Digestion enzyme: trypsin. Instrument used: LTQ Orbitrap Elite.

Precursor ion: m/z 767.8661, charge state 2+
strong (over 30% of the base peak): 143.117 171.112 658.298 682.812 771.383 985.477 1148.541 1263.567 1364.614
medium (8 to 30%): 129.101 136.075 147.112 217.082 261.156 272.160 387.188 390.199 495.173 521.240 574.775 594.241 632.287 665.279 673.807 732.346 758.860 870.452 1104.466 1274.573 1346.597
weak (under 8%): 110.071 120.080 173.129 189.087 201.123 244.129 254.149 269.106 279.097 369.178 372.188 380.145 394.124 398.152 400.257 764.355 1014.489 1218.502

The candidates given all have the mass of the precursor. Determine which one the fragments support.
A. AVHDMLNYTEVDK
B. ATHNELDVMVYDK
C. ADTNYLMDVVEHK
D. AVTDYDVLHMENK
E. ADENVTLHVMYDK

Candidate D, AVTDYDVLHMENK.

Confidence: 0.99
Marked peaks:
a2: 143.117
y11++: 682.812
b2: 171.112
y11: 1364.614
y5: 658.298
y8: 985.477
y6: 771.383
y9: 1148.541
y10: 1263.567
y4: 521.240
y2: 261.156
y7: 870.452
prec-H2O++: 758.860
y9++: 574.775
b4: 387.188
internal TDYD: 495.173
internal TD: 217.082
y10++: 632.287
b3: 272.160
y1-H2O: 129.101
imm(Y): 136.075
y12++: 732.346
y3: 390.199
b6: 665.279
y1: 147.112
y11-H2O++: 673.807
y11-H2O: 1346.597
b11: 1274.573
b9: 1014.489
y3-H2O: 372.188
internal TDY: 380.145
imm(H): 110.071
b4-H2O: 369.178
internal TD-CO: 189.087
y2-NH3: 244.129
internal VT-CO: 173.129
internal VT: 201.123
internal DYD: 394.124
b3-H2O: 254.149
internal DY: 279.097
internal HME: 398.152
internal HM: 269.106